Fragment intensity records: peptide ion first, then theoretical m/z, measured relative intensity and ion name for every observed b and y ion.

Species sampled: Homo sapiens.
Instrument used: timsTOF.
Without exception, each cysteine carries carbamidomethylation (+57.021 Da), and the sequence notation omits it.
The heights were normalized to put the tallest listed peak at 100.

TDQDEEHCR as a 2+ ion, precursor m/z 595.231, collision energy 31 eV
335.150 52 y2
460.167 78 b4
472.209 49 y3
601.251 74 y4
718.253 62 b6
730.294 83 y5
845.321 90 y6
855.312 44 b7
973.379 100 y7
1015.342 60 b8
1088.406 42 y8

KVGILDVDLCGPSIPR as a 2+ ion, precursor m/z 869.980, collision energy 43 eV
272.172 55 y2
472.288 53 y4
511.360 96 b5
569.341 100 y5
626.362 38 y6
626.387 33 b6
725.456 39 b7
786.393 13 y7
899.477 34 y8
1014.504 38 y9
1113.572 33 y10
1228.599 7 y11
1341.683 13 y12

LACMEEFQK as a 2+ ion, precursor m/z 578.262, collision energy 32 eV
345.159 7 b3
422.240 40 y3
551.282 69 y4
680.325 93 y5
734.285 69 b6
811.365 100 y6
971.396 76 y7
1042.433 81 y8

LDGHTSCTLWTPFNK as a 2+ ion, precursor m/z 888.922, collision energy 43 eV
408.224 60 y3
423.199 54 b4
505.277 67 y4
524.246 100 b5
606.325 85 y5
611.278 56 b6
792.404 48 y6
872.357 34 b8
905.488 67 y7
985.441 29 b9
1171.520 69 b10

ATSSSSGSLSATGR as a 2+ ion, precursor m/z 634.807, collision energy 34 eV
333.188 23 y3
404.225 58 y4
491.257 54 y5
578.242 33 b7
604.341 75 y6
665.274 40 b8
691.373 15 y7
748.395 100 y8
778.358 31 b9
835.427 70 y9
865.390 55 b10
922.459 22 y10
1009.491 33 y11
1037.475 10 b12
1096.523 19 y12

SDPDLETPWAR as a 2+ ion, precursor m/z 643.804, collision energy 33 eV
432.235 100 y3
529.288 78 y4
630.336 49 y5
657.273 58 b6
872.462 53 y7

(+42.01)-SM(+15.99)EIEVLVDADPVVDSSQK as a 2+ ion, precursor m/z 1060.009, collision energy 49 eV
449.235 22 y4
564.262 85 y5
663.331 51 y6
859.452 69 y8
974.479 100 y9
1259.611 44 y12
1372.695 62 y13

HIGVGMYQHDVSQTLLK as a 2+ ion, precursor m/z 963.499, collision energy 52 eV
260.197 55 y2
308.172 59 b3
407.240 69 b4
464.262 22 b5
602.387 51 y5
758.365 47 b7
788.488 33 y7
886.424 43 b8
1023.483 53 b9
1040.573 100 y9
1138.510 42 b10
1168.632 38 y10
1237.578 54 b11
1675.847 23 y15